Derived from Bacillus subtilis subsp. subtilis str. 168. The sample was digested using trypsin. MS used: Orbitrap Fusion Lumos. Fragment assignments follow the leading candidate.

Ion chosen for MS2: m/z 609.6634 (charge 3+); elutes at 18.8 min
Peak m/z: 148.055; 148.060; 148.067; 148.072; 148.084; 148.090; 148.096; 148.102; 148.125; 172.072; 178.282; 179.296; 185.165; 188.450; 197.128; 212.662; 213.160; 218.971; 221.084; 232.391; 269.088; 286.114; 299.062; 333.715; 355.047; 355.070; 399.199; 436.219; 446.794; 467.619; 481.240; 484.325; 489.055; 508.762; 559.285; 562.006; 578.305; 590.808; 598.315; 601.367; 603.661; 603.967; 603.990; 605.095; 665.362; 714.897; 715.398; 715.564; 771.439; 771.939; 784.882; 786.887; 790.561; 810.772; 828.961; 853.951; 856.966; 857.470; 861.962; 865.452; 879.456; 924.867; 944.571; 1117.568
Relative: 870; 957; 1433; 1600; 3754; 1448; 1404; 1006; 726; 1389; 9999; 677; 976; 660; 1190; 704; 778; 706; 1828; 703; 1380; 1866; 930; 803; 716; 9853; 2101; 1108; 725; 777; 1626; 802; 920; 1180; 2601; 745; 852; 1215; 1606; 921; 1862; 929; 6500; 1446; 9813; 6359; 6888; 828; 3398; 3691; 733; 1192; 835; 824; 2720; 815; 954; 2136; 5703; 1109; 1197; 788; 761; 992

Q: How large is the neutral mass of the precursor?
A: Computed: 1825.968 Da. Method: (m/z − 1.00728) × 3.

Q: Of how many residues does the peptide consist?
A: It contains 16 residues.

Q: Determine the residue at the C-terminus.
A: Lysine (K).

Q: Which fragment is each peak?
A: 601.367 [y5], 879.456 [y7], 508.762 [y8++], 1117.568 [y9], 559.285 [y9++], 665.362 [y11++], 714.897 [y12++], 771.439 [y13++], 856.966 [y15++], 172.072 [b2], 286.114 [b3], 399.199 [b4], 269.088 [b3-NH3], 481.240 [b5-NH3], 603.661 [prec-H2O+++], 603.990 [prec-NH3+++], 715.398 [y12++ 13C], 771.939 [y13++ 13C]

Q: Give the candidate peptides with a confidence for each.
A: NGNLVLVTHYDVQLNK - very high, 99%

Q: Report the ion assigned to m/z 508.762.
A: The m/z 508.762 peak is y8++, meaning the last 8 residues (HYDVQLNK), charge 2+.